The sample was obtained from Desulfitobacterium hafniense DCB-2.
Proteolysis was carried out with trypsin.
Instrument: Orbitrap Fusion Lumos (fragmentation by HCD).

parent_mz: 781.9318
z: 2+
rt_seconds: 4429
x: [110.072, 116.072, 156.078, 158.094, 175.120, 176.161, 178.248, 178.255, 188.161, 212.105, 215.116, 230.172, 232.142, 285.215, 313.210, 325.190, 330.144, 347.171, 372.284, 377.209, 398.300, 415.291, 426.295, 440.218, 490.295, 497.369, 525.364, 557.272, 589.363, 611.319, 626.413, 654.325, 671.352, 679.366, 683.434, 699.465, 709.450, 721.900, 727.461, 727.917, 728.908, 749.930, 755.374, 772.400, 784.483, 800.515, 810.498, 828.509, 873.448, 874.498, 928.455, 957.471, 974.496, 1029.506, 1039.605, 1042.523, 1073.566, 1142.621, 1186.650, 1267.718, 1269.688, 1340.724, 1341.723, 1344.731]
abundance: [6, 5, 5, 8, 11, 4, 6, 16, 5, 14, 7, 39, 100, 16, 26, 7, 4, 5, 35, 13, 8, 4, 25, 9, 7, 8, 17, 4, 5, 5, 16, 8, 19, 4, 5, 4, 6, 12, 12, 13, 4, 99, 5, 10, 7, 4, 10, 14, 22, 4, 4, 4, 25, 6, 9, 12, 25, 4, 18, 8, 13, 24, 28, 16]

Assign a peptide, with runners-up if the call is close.
[TMT6plex]-M[Oxidation]IVTTTPNIDGR, near certain

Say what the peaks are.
[(232.142, "y2"), (749.930, "parent-CH4SO^2"), (230.172, "cleaved tag"), (426.295, "b2-CH4SO"), (1073.566, "y10"), (974.496, "y9"), (873.448, "y8"), (671.352, "y6"), (1186.650, "y11"), (525.364, "b3-CH4SO"), (626.413, "b4-CH4SO"), (828.509, "b6-CH4SO"), (377.209, "b1"), (727.461, "b5-CH4SO"), (175.120, "y1"), (772.400, "y7"), (440.218, "PNID internal"), (1039.605, "b8-CH4SO"), (1267.718, "b10-CH4SO"), (158.094, "y1-NH3"), (654.325, "y6-NH3"), (215.116, "y2-NH3"), (325.190, "PNI internal"), (490.295, "b2"), (589.363, "b3"), (755.374, "y7-NH3"), (347.171, "y3"), (330.144, "y3-NH3"), (557.272, "y5-NH3"), (874.498, "b6-H2O"), (957.471, "y9-NH3")]

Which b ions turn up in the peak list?
b1, b2 and b3.

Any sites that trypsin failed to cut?
No site was missed.

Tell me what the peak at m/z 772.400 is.
m/z 772.400 is labelled y7, which refers to the last 7 residues (TPNIDGR), charge 1+.